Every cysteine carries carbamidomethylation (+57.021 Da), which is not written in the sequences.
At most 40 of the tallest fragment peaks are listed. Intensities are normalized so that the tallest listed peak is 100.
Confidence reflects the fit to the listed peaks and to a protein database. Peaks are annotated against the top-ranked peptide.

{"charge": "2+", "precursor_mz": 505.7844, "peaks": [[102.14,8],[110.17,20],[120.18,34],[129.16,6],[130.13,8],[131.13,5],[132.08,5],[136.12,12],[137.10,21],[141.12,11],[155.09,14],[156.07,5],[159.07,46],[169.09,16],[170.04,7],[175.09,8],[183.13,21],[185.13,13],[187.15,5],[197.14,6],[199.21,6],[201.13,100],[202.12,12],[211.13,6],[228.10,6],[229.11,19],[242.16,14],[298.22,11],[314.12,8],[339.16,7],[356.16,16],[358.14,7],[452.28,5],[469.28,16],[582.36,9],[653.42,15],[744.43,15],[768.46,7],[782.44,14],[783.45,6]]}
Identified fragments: 155.09 = y(1) +K(+8.01); 242.16 = y(2) +S; 356.16 = y(3) +N; 469.28 = y(4) +L; 582.36 = y(5) +L; 653.42 = y(6) +A; 782.44 = y(7) +E; 229.11 = b(2) +DL; 358.14 = b(3) +E; 137.10 = y(1)-H2O; 339.16 = y(3)-NH3; 452.28 = y(4)-NH3; 211.13 = b(2)-H2O; 201.13 = a(2); 783.45 = y(7) 13C
Peptide: DLEALLNSK(+8.01), probability 99%
Modified residues: a heavy SILAC label on K9 | Precursor mass error: +0.7 ppm | Matched intensity: 47% | Cleavages seen: 7 of 8 | Protein: Prelamin-A/C (LMNA, P02545) | Measured neutral mass: 1009.554 Da

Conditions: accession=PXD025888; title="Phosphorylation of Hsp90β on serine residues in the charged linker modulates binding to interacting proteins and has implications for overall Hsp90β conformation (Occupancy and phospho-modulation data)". The specimen is from Homo sapiens. Mass spectrometer: Orbitrap Fusion. Fragments were measured at unit resolution, so match them within 0.5 m/z.